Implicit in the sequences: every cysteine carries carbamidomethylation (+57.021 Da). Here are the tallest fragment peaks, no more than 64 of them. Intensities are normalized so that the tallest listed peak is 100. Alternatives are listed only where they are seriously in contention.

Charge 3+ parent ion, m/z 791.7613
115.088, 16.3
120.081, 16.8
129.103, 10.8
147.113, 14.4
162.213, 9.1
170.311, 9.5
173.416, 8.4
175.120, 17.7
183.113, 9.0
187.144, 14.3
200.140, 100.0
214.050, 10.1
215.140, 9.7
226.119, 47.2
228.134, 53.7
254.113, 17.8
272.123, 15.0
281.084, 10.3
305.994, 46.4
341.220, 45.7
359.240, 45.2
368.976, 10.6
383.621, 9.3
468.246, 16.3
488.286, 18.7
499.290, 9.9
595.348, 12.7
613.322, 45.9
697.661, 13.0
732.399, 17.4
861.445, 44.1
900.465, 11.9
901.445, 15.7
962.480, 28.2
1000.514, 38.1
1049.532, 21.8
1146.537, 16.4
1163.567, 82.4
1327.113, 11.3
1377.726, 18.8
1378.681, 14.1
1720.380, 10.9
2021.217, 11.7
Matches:
#1 NLITGLPSSITINSTEMLEALR	very high, 99%
Mods: none | Chemical formula: C102H177N27O35S | Mass error: -0.0 ppm | Observed mass: 2372.262 Da
Interpreted peaks:
| m/z | ion |
|---|---|
| 175.120 | y1 |
| 187.144 | IT-CO internal |
| 200.140 | a2 |
| 215.140 | IT internal |
| 228.134 | b2 |
| 254.113 | PSS-H2O internal |
| 272.123 | PSS internal |
| 341.220 | b3 |
| 359.240 | y3 |
| 488.286 | y4 |
| 499.290 | b5 |
| 595.348 | b6-NH3 |
| 732.399 | y6 |
| 861.445 | y7 |
| 962.480 | y8 |
| 1049.532 | y9 |
| 1146.537 | y10-NH3 |
| 1163.567 | y10 |
| 1377.726 | y12 |

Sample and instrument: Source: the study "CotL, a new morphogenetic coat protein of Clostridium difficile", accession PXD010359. Taxon: Clostridioides difficile 630. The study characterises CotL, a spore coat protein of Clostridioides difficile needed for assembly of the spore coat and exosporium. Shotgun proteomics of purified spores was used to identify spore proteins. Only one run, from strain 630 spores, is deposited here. Experimental condition: strain: 630; material: spores; extract: total spore proteins, urea 8 M. Proteolysis was carried out with trypsin. MS/MS on Q Exactive HF, fragmentation by HCD.